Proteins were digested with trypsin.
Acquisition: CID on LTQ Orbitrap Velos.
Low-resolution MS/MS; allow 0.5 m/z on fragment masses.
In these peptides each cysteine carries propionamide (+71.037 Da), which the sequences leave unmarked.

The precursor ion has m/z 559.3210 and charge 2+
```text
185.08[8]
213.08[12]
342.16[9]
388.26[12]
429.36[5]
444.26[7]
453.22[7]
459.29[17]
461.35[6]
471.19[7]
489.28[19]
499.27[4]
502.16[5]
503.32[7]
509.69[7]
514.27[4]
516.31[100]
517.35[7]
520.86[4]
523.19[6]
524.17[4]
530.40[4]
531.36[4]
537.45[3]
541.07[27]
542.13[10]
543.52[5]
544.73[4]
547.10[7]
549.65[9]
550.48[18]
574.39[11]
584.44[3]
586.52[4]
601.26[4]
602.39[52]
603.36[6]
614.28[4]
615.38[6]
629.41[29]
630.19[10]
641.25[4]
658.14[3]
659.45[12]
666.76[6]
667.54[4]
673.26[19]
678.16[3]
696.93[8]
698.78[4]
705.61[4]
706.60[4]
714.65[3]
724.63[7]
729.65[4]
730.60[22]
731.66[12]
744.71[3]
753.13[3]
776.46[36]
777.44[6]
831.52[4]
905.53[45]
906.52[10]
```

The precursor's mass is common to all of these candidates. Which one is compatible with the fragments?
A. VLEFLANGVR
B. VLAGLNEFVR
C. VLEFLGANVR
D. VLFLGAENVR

Answer C: VLEFLGANVR.

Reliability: confident, 99%
Fragment assignments: {"213.08": "b2", "342.16": "b3", "388.26": "y3", "453.22": "y8²⁺", "459.29": "y4", "461.35": "a4", "471.19": "b4-H2O", "489.28": "b4", "499.27": "y5-NH3", "516.31": "y5", "517.35": "y5 13C", "550.48": "parent-H2O²⁺", "574.39": "a5", "584.44": "b5-H2O", "602.39": "b5", "603.36": "b5 13C", "629.41": "y6", "659.45": "b6", "776.46": "y7", "777.44": "y7 13C", "905.53": "y8", "906.52": "y8 13C"}